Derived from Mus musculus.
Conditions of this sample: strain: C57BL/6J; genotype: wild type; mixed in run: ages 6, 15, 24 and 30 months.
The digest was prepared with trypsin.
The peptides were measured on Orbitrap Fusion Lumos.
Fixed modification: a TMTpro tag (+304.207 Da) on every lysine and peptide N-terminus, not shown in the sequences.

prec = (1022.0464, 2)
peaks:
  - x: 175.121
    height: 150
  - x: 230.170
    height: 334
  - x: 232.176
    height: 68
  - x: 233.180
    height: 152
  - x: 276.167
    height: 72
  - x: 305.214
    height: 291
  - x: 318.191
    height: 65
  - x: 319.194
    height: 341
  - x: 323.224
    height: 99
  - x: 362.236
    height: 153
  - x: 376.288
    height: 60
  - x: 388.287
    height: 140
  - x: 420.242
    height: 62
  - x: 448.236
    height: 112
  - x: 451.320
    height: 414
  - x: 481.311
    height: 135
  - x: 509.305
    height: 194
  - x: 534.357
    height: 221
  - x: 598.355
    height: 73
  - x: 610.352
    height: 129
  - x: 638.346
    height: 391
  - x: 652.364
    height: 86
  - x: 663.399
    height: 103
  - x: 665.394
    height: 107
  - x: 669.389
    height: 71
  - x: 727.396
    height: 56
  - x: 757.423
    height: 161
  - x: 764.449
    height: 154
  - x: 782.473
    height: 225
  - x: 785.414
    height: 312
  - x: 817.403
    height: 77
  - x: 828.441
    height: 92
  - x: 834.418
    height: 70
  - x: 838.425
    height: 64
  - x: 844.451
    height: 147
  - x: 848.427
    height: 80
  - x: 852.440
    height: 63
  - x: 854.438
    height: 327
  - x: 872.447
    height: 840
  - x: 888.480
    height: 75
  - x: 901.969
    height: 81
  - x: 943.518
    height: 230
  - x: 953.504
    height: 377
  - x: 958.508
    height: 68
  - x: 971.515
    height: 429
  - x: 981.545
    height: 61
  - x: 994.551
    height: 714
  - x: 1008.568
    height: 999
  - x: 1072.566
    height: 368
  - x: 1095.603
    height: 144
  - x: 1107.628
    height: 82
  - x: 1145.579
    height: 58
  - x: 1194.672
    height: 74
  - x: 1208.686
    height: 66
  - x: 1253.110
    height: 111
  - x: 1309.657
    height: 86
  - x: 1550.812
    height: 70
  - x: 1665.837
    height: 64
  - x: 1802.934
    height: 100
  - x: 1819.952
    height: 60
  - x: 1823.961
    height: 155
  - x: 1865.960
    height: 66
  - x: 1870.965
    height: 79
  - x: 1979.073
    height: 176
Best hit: GFEFSVPFTEM[+15.9949]K (99%)
Chemical formula: C83[13C]14H145N15[15N]4O26S | Error: +5.0 ppm | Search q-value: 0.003 | Measured neutral mass: 2042.078 Da | Stretches of unproven order: P7-F8
Fragment matches:
ion	m/z
cleaved tag	305.214
b1	362.236
y1	451.320
a2	481.311
b2	509.305
y2-CH4SO	534.357
y2	598.355
a3	610.352
b3	638.346
y3-CH4SO	663.399
y3	727.396
a4	757.423
y4-CH4SO	764.449
b4	785.414
y4	828.441
a5	844.451
b5-H2O	854.438
b5	872.447
a6	943.518
b6-H2O	953.504
b6	971.515
y6-CH4SO	1008.568
y6	1072.566
y8-CH4SO	1194.672